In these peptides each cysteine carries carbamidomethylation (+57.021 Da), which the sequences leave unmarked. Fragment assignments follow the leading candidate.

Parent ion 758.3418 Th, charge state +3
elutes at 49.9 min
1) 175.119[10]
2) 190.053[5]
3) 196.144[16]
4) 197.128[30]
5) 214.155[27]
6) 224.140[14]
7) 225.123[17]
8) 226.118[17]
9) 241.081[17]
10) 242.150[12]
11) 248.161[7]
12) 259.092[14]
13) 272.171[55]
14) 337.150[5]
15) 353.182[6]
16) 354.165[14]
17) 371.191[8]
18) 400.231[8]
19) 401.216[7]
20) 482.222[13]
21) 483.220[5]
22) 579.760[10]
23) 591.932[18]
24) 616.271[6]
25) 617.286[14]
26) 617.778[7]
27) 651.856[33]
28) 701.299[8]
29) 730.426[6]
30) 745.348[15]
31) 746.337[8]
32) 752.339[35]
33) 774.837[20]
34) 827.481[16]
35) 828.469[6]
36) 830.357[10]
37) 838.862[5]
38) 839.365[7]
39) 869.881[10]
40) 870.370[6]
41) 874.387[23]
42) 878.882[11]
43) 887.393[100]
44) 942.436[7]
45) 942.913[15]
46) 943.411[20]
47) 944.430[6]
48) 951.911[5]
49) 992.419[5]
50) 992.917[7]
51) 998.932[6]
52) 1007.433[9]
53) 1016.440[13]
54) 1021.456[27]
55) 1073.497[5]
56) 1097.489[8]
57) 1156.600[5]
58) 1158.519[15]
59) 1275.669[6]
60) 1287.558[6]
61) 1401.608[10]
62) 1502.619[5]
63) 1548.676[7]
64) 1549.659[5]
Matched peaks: 175.119 (y1), 272.171 (y2), 401.216 (y3), 617.286 (y5), 745.348 (y6), 874.387 (y7), 1021.456 (y8), 1158.519 (y9), 579.760 (y9^2), 1287.558 (y10), 1401.608 (y11), 701.299 (y11^2), 1548.676 (y12), 774.837 (y12^2), 838.862 (y13^2), 887.393 (y14^2), 951.911 (y15^2), 1016.440 (y16^2), 242.150 (b2), 371.191 (b3), 830.357 (y13-17^2), 878.882 (y14-17^2), 942.913 (y15-18^2), 943.411 (y15-17^2), 1007.433 (y16-18^2), 224.140 (b2-18), 225.123 (b2-17), 353.182 (b3-18), 354.165 (b3-17), 482.222 (b4-18), 1097.489 (b9-18), 617.778 (b10-18^2), 992.419 (b16-18^2), 992.917 (b16-17^2), 214.155 (a2), 752.339 (precursor-18^3), 226.118 (int(PQ)), 241.081 (int(EE-18)), 259.092 (int(EE)), 616.271 (int(PQFNE)), 839.365 (y13^2 iso1)
ID: QLEEPQFNEHFEQSEEPR - 0.99
Monoisotopic mass: 2272.0033 Da
Intensity explained: 75%
Cleavages seen: 15 of 17
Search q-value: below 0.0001
Protein match: PPM-type phosphatase domain-containing protein (A0A7M7G8C3)
Protein positions: 725-742
Species: Nasonia vitripennis
Observed mass: 2272.004 Da
Order taken from the database: Q1-L2, S14-E15

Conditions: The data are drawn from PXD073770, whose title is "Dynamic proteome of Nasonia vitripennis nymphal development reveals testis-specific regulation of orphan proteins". Source species: Nasonia vitripennis. Enzyme used for proteolysis: trypsin. Instrument for these spectra: Q Exactive HF.